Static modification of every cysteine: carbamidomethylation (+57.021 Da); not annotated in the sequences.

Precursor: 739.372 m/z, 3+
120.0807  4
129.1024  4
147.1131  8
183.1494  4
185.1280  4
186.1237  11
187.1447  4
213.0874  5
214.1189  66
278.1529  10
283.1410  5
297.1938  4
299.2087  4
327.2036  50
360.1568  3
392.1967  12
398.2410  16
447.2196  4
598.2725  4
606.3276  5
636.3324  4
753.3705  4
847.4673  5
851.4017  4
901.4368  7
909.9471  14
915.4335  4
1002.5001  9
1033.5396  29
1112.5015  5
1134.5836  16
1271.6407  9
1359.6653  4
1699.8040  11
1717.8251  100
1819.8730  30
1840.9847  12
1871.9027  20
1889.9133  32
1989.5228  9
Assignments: y1 +K = 147.11; y2 +M = 278.15; y3 +N = 392.20; y5 +TL = 606.33; y7 +LQ = 847.47; y9 +GE = 1033.54; y10 +T = 1134.58; y11 +H = 1271.64; y11^2 = 636.33; y13^2 +FS = 753.37; y15 +PD = 1717.83; y16^2 +T = 909.95; y17 +A = 1889.91; b2 +(+43.01)-GI = 214.12; b3 +L = 327.20; b4 +A = 398.24; y1-H2O = 129.10; y15-H2O = 1699.80; y16-NH3^2 = 901.44; y17-H2O = 1871.90; a2 = 186.12; a3 = 299.21; internal-LA = 185.13; internal-PD = 213.09; internal-PDF = 360.16; Imm-F = 120.08
Shortlist:
* (+43.01)-GILATPDFSHTGELQTLNMK [90%]
Modifications: carbamylation on the N-terminus; Molecular formula: C96H154N26O32S; Theoretical neutral mass: 2215.0943 Da; Precursor neutral mass: 2215.094 Da; Order taken from the database: G1-I2, P6-D7, F8-S9, G12-E13, L14-Q15, T16-L17

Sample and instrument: Species listed for the study: Spodoptera frugiperda and Trichoplusia ni. Experimental condition: strain: High Five; material: cells; extract: tryptic peptides, high pH reversed-phase prefractionated; method: MaxQuant Andromeda peak list, HCD FTMS. Digestion protease: trypsin. Multiply charged fragments may be listed at their singly charged m/z, since the data were charge-deconvoluted.